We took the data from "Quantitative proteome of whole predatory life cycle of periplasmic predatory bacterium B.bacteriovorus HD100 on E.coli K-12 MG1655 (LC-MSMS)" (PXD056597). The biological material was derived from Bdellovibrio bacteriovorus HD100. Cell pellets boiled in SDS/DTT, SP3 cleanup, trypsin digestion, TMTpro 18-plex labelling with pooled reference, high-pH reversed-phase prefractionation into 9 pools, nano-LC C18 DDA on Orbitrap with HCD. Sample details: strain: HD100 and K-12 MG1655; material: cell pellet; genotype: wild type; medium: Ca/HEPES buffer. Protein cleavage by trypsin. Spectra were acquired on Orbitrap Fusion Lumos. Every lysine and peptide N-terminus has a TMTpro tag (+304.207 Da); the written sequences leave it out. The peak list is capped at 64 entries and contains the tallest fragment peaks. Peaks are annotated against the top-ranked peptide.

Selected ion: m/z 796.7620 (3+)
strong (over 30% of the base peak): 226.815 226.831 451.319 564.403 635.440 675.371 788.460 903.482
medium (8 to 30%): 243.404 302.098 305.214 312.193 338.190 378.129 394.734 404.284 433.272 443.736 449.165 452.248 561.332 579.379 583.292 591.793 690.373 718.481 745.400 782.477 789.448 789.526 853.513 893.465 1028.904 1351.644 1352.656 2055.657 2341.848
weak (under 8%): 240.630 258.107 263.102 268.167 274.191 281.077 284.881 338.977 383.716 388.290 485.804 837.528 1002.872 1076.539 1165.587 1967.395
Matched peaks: 451.319 (y1 +K) | 564.403 (y2 +L) | 635.440 (y3 +A) | 782.477 (y4 +M(+15.99)) | 853.513 (y5 +A) | 433.272 (b1 +Q) | 561.332 (b2 +Q) | 675.371 (b3 +N) | 788.460 (b4 +I) | 903.482 (b5 +D) | 1165.587 (b7 +FD) | 1351.644 (b9 +AD) | 274.191 (y2-NH3++) | 718.481 (y4-CH4SO) | 258.107 (ADA internal) | 263.102 (DF internal) | 302.098 (DAD internal) | 378.129 (DFD internal) | 449.165 (DFDA internal) | 305.214 (tag ion) | 1352.656 (b9 isotope)
Possible sequences:
  QQNIDFDADALAM(+15.99)ALK, 99%
PTMs: oxidation on M13; Calculated mass: 2387.2652 Da; Error: -0.4 ppm; Species: Bdellovibrio bacteriovorus; Precursor neutral mass: 2387.264 Da